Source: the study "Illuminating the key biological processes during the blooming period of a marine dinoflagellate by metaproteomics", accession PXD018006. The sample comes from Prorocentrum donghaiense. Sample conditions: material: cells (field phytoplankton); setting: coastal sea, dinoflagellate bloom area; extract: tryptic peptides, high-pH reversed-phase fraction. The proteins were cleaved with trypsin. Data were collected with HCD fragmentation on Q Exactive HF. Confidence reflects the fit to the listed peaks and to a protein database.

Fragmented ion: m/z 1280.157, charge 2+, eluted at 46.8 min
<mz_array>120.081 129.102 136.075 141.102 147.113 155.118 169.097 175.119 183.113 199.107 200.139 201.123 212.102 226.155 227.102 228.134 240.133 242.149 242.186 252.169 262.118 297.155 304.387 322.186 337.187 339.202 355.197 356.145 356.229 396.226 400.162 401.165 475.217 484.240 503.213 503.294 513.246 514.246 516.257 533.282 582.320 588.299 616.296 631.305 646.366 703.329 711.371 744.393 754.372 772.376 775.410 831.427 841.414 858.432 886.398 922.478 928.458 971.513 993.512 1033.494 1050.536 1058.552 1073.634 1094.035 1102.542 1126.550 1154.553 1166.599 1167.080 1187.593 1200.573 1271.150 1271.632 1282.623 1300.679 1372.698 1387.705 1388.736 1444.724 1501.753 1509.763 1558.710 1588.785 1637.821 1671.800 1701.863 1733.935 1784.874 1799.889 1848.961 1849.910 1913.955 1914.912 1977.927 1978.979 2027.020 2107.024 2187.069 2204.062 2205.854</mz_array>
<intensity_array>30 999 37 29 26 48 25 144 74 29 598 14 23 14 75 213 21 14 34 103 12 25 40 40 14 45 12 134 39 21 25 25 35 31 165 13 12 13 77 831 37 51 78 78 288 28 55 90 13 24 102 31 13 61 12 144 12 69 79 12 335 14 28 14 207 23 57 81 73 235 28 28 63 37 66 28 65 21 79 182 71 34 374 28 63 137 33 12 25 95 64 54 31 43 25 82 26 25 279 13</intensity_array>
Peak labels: -
Putative peptide: no reliable match